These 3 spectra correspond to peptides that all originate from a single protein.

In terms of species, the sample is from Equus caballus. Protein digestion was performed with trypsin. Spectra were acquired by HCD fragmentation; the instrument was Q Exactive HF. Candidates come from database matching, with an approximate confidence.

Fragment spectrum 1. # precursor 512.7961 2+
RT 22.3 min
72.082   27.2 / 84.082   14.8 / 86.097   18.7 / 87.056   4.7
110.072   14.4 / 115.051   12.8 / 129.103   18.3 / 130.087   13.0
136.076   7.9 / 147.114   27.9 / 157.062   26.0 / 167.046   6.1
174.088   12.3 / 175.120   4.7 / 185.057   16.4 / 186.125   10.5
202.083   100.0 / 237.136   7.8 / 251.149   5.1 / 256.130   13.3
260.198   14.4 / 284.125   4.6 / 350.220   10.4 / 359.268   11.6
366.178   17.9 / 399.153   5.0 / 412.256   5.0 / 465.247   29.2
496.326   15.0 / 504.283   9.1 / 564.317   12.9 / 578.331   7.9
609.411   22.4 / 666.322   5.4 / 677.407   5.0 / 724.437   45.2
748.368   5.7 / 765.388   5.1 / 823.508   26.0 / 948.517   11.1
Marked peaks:
imm(V) 72.082
imm(K-NH3) 84.082
imm(L/I) 86.097
imm(N) 87.056
imm(H) 110.072
y1-H2O 129.103
y1-NH3 130.087
y1 147.114
a2 174.088
b2-NH3 185.057
b2 202.083
internal HV 237.136
internal LH 251.149
y2 260.198
b3-NH3 284.125
internal LHV 350.220
y3 359.268
internal DLH 366.178
b4-NH3 399.153
y7++ 412.256
internal VDLH 465.247
y4 496.326
p-NH3++ 504.283
y5 609.411
b6 666.322
y6 724.437
b7-NH3 748.368
b7 765.388
y7 823.508
Best match: SNVDLHVLK
Chance of being right: 0.99

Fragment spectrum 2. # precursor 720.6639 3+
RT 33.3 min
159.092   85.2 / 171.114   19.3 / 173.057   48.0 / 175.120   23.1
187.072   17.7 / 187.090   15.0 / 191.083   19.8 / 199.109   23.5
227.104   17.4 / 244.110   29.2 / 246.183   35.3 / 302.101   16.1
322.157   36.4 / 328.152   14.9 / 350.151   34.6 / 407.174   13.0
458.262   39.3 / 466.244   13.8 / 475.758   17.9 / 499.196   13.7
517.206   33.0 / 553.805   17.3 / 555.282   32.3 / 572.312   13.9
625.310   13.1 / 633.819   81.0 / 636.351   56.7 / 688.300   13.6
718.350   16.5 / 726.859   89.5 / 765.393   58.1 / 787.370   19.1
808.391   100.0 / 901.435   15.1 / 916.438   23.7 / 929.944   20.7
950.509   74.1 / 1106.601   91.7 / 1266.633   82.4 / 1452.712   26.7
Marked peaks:
imm(W) 159.092
internal GL 171.114
b2 173.057
y1 175.120
internal EG 187.072
internal GW 244.110
b3 302.101
internal WY-CO 322.157
internal WY 350.151
internal GWY 407.174
y3 466.244
y7++ 475.758
y9++ 553.805
y10-NH3++ 625.310
y10++ 633.819
y5 636.351
y11-NH3++ 718.350
y11++ 726.859
y6 765.393
y12++ 808.391
y13++ 901.435
y14++ 929.944
y7 950.509
y9 1106.601
y10 1266.633
y11 1452.712
Best match: GDEGWYWC(cam)GVK(cam)EGLQYR
Chance of being right: 0.90

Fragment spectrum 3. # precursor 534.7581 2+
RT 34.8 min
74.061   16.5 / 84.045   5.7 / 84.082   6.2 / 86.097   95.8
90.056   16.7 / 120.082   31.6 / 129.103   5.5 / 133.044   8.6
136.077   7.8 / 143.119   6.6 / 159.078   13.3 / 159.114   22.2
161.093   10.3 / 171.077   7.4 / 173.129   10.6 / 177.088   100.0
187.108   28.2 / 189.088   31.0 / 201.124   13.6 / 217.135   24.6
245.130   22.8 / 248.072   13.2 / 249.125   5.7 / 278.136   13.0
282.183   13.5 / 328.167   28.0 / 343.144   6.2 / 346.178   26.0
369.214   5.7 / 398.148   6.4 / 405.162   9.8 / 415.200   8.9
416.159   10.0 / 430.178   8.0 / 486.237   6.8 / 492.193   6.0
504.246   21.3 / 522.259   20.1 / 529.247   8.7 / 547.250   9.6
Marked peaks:
imm(T) 74.061
imm(L/I) 86.097
y1 90.056
imm(F) 120.082
imm(C(cam)) 133.044
y2-H2O 159.078
a2 159.114
internal TS-CO 161.093
internal TS-H2O 171.077
internal SI-CO 173.129
y2 177.088
b2 187.108
internal TS 189.088
internal SI 201.124
internal PF-CO 217.135
internal PF 245.130
internal SC(cam) 248.072
internal FT 249.125
y3 278.136
b3-H2O 282.183
internal PFT-H2O 328.167
internal PFT 346.178
b4-H2O 369.214
internal C(cam)PF 405.162
internal SC(cam)PF 492.193
y5-H2O 504.246
y5 522.259
b5-H2O 529.247
Best match: VSISC(cam)PFTSA
Chance of being right: 0.99

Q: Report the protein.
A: Polymeric immunoglobulin receptor (PIGR, A0A9L0T780).

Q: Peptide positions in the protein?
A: VSISCPFTSA (248-257), SNVDLHVLK (332-340), GDEGWYWCGVKEGLQYR (639-655).

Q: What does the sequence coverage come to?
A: 4% of the protein: 36 of 862 residues.